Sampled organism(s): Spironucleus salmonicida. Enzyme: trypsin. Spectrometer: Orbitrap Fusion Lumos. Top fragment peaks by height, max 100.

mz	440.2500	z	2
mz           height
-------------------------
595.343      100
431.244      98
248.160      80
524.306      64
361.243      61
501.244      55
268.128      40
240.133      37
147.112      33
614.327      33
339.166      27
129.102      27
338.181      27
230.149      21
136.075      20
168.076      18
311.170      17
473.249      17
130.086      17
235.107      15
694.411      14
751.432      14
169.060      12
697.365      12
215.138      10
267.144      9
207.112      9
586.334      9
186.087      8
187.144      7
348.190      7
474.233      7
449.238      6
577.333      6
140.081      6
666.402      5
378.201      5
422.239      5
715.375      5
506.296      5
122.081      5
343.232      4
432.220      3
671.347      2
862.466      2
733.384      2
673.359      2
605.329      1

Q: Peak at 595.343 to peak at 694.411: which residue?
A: Measured gap 99.068 versus residue mass 99.068: a match to valine (V).

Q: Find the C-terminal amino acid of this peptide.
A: Lysine (K)

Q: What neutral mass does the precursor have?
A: The calculation (m/z − 1.00728) × 2 returns 878.485 Da.

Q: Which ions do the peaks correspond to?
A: 147.112 -> y1+; 248.160 -> y2+; 361.243 -> y3+; 524.306 -> y4+; 595.343 -> y5+; 694.411 -> y6+; 751.432 -> y7+; 186.087 -> b2+; 733.384 -> b7+; 129.102 -> y1-H2O+; 130.086 -> y1-NH3+; 230.149 -> y2-H2O+; 343.232 -> y3-H2O+; 506.296 -> y4-H2O+; 577.333 -> y5-H2O+; 168.076 -> b2-H2O+; 169.060 -> b2-NH3+; 267.144 -> b3-H2O+; 268.128 -> b3-NH3+; 338.181 -> b4-H2O+; 339.166 -> b4-NH3+; 501.244 -> b5-H2O+; 614.327 -> b6-H2O+; 715.375 -> b7-H2O+; 431.244 -> p-H2O++; 187.144 -> int. LT-CO; 207.112 -> int. AY-CO; 215.138 -> int. LT; 235.107 -> int. AY; 348.190 -> int. AYL; 378.201 -> int. YLT; 449.238 -> int. AYLT; 136.075 -> imm. Y

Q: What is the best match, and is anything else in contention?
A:
1. QGVAYLTK: almost certain, 99%

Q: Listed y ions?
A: y1, y2, y3, y4, y5, y6 and y7.